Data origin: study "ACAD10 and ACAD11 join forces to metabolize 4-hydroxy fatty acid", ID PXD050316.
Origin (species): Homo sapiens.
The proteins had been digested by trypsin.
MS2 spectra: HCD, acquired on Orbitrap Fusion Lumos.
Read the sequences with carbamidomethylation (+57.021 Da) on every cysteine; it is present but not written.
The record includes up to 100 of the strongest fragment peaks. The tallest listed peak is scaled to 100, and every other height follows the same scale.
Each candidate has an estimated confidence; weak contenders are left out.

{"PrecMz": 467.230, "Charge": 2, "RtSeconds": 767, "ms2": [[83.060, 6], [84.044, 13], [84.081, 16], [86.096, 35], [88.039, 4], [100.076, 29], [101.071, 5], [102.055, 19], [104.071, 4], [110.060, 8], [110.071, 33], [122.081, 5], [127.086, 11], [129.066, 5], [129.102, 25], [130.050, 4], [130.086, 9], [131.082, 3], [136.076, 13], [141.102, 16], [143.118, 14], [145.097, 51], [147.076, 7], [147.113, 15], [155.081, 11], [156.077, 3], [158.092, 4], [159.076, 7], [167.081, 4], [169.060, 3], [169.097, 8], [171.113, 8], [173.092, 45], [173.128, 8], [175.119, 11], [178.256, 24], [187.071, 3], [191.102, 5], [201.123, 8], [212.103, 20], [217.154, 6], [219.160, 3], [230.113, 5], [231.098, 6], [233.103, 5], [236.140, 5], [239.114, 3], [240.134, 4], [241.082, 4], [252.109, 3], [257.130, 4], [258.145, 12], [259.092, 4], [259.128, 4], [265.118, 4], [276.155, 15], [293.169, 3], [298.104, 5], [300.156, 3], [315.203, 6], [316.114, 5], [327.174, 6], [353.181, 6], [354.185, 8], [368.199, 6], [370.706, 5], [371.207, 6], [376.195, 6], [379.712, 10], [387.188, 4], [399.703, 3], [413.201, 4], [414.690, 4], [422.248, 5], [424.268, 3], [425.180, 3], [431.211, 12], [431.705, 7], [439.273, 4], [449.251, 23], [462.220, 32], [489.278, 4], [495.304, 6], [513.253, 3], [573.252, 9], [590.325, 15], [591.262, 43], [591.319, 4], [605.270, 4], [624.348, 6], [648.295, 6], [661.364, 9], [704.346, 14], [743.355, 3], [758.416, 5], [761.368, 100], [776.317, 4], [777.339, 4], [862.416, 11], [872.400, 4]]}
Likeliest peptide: ATGLEGEEK
Estimated probability: 0.99
Other contenders: none
Elemental formula: C38H64N10O17
Theoretical neutral mass: 932.4451 Da
Bonds covered: 7 of 8
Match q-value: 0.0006
Protein: pre-rRNA 2'-O-ribose RNA methyltransferase FTSJ3 (FTSJ3, Q8IY81)
Protein positions: 604-612
Cleavage: one end was not made by the enzyme
Peak assignments: imm(E-H2O) 84.044, imm(K-NH3) 84.081, imm(L/I) 86.096, imm(E) 102.055, y1-H2O 129.102, y1-NH3 130.086, TG-CO internal 131.082, GL-CO internal 143.118, a2 145.097, y1 147.113, b2-H2O 155.081, TG internal 159.076, EG-H2O internal 169.060, GL internal 171.113, b2 173.092, EG internal 187.071, b3-H2O 212.103, b3 230.113, EE-CO internal 231.098, EE-H2O internal 241.082, y2-H2O 258.145, EE internal 259.092, y2-NH3 259.128, y2 276.155, EGE-H2O internal 298.104, GLE internal 300.156, EGE internal 316.114, y3-H2O 387.188, y4 462.220, y5-H2O 573.252, y5 591.262, y6 704.346, y7-H2O 743.355, y7 761.368, y8 862.416